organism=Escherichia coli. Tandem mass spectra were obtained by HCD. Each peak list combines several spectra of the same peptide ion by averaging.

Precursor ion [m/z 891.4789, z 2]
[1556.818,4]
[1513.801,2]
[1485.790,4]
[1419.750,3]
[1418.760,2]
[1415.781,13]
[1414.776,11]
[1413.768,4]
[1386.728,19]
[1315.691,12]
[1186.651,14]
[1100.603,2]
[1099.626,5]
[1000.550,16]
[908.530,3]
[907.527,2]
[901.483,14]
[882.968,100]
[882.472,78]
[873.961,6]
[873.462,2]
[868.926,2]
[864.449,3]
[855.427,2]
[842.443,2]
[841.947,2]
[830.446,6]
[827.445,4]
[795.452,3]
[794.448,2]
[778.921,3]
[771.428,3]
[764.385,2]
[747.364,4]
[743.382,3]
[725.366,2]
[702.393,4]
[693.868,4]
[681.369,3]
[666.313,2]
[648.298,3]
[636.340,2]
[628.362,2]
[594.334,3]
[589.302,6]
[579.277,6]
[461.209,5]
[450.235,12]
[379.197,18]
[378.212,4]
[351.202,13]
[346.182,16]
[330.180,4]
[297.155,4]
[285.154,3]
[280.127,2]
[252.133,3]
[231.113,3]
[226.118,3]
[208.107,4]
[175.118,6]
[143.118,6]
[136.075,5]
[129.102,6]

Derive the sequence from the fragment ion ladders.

Precursor m/z = 891.4789, charge = 2+, neutral mass = 1780.943 Da.

The y ions, taken from the C-terminus, build up from water plus a proton (19.018):
y1 175.118: +156.100 = R
y3 346.182: +171.064 = possibly G + N
y4 461.209: +115.027 = D
y5 589.302: +128.093 = K
y6 702.393: +113.091 = L/I
y7 830.446: +128.053 = Q
y8 901.483: +71.037 = A
y9 1000.550: +99.067 = V
y10 1099.626: +99.076 = V
y11 1186.651: +87.025 = S
y12 1315.691: +129.040 = E
y13 1386.728: +71.037 = A
y14 1485.790: +99.062 = V
Between the last y ion and the whole peptide (MH+): 296.16 = an unassigned stretch

b series read N-terminus first; origin at a proton (1.007):
b2 226.118: +225.111 = possibly P + Q
b3 297.155: +71.037 = A

Reading, N- to C-terminus: <225.111>AVAESVVAQLKD<171.064>R (unresolved stretches are given as masses). Any L could be I.

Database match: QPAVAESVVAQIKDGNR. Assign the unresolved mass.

225.111 = QP (calculated 225.111)
171.064 = GN (calculated 171.064)
Its calculated mass is 1780.943 Da, and the precursor gives 1780.943.

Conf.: confident, 99%
Assigned peaks: y1 (175.118), b2-H2O (208.107), b2 (226.118), b3-NH3 (280.127), b3 (297.155), y3 (346.182), b4-H2O (378.212), b4-NH3 (379.197), b5-NH3 (450.235), y4 (461.209), b6-NH3 (579.277), y5 (589.302), b7-NH3 (666.313), y13(2+) (693.868), y6 (702.393), b8-H2O (764.385), y15(2+) (778.921), y16(2+) (827.445), y7 (830.446), b9-NH3 (864.449), parent-H2O(2+) (882.472), parent-NH3(2+) (882.968), y8 (901.483), y9 (1000.550), y10 (1099.626), y11 (1186.651), y12 (1315.691), y13 (1386.728), b14-H2O (1418.760), b14-NH3 (1419.750), y14 (1485.790)